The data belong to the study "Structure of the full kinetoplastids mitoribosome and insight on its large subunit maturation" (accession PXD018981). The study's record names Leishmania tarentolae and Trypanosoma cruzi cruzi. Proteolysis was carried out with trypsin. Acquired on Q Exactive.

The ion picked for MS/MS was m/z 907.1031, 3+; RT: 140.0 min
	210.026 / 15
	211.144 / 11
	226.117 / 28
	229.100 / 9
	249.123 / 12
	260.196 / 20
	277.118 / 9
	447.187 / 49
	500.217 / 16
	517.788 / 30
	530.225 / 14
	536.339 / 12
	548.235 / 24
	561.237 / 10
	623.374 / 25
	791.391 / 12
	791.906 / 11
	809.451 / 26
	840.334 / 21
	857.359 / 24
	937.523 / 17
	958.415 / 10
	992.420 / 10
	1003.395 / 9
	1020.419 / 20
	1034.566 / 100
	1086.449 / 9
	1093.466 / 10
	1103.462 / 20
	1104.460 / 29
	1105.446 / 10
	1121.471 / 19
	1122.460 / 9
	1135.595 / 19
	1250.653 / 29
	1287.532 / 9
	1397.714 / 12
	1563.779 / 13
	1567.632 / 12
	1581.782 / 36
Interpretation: C(cam)LKDGWNYTPSFDTPQWSYLLK (90%)
Modified residues: carbamidomethylation on C1
Bond coverage: 10 of 21
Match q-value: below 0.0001
From protein: Uncharacterized protein (LtaPh_3007200, A0A640KLP6)
Residues: 185-206
Observed mass: 2718.287 Da
Annotated peaks: 226.117 (int. PQ); 260.196 (y_2); 447.187 (int. PSFD); 500.217 (b_4-NH3); 517.788 (y_8++); 536.339 (y_4); 548.235 (int. PSFDT); 561.237 (b_9-NH3++); 623.374 (y_5); 791.391 (y_13++); 809.451 (y_6); 857.359 (b_7-NH3); 937.523 (y_7); 1020.419 (b_8-NH3); 1034.566 (y_8); 1121.471 (b_9-NH3); 1135.595 (y_9); 1250.653 (y_10); 1397.714 (y_11); 1563.779 (y_13-H2O); 1567.632 (b_13-NH3); 1581.782 (y_13)